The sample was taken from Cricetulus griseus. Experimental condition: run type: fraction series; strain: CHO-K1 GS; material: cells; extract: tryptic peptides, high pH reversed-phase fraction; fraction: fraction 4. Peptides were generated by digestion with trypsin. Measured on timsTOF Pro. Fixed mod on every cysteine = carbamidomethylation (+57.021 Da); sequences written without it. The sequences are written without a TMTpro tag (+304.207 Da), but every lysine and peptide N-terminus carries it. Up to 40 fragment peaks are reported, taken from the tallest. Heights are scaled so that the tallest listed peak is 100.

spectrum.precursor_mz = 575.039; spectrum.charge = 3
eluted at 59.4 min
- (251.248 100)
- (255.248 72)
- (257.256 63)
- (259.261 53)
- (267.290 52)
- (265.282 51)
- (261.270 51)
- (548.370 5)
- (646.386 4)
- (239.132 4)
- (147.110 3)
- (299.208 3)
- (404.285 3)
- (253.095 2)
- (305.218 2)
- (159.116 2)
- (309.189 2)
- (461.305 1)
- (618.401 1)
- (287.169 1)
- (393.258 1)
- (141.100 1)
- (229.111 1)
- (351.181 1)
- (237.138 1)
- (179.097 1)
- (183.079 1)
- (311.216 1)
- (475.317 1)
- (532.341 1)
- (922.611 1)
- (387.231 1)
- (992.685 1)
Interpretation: VAGNPKPK
Probability correct: 90%
Modifications: only the fixed ones | Calculated monoisotopic mass: 1722.0974 Da | Explained intensity: 3% | Bond coverage: 5 of 7 | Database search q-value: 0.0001
Assigned peaks:
- (251.248 100) none
- (255.248 72) none
- (257.256 63) none
- (259.261 53) none
- (267.290 52) none
- (265.282 51) none
- (261.270 51) none
- (548.370 5) y2
- (646.386 4) b4
- (239.132 4) none
- (147.110 3) none
- (299.208 3) none
- (404.285 3) b1
- (253.095 2) none
- (305.218 2) none
- (159.116 2) none
- (309.189 2) none
- (461.305 1) none
- (618.401 1) none
- (287.169 1) none
- (393.258 1) none
- (141.100 1) none
- (229.111 1) none
- (351.181 1) none
- (237.138 1) none
- (179.097 1) none
- (183.079 1) none
- (311.216 1) none
- (475.317 1) b2
- (532.341 1) b3
- (922.611 1) none
- (387.231 1) none
- (992.685 1) none